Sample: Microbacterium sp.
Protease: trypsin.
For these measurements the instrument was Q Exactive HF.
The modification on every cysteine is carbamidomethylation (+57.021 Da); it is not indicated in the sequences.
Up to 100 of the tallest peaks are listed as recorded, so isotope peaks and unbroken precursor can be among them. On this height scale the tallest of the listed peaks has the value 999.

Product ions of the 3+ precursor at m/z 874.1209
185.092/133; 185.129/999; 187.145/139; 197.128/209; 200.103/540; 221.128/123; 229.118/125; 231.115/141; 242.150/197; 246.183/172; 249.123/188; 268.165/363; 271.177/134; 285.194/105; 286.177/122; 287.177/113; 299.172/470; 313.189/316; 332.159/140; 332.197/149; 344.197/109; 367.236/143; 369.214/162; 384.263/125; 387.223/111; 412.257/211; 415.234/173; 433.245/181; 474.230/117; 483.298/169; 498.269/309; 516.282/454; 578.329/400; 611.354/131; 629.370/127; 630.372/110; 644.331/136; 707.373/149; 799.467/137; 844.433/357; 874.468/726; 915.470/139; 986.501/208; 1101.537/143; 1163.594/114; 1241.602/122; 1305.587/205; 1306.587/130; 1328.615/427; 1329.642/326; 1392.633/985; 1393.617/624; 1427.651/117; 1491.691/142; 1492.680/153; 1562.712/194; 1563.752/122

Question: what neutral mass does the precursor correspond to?
Result 2619.341 Da; calc: (m/z − 1.00728) × 3.

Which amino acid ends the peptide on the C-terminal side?
K, lysine.

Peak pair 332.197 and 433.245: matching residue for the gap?
The gap comes to 101.048. The residue that fits is threonine (T), residue mass 101.048.

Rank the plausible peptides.
ALFTTIAVLGAAVSGM(+15.99)DAAHEGFQVK, 0.99

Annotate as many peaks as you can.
{"185.129": "b2", "200.103": "int(GAA)", "221.128": "int(FT-CO)", "231.115": "int(FT-H2O)", "242.150": "int(LGA)", "246.183": "y2", "249.123": "int(FT)", "268.165": "int(TIA-H2O)", "286.177": "int(TIA)", "299.172": "int(GAAV)", "313.189": "int(LGAA)", "332.197": "b3", "387.223": "int(TTIA)", "415.234": "b4-H2O", "433.245": "b4", "516.282": "b5-H2O", "578.329": "y5", "629.370": "b6-H2O", "707.373": "y6", "799.467": "b8-H2O", "844.433": "y7", "915.470": "y8", "986.501": "y9", "1101.537": "y10", "1305.587": "y12", "1306.587": "y12 13C", "1392.633": "y13", "1491.691": "y14", "1562.712": "y15"}

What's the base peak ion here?
The ion at m/z 185.129 is b2, corresponding to the first 2 residues (AL), charge 1+.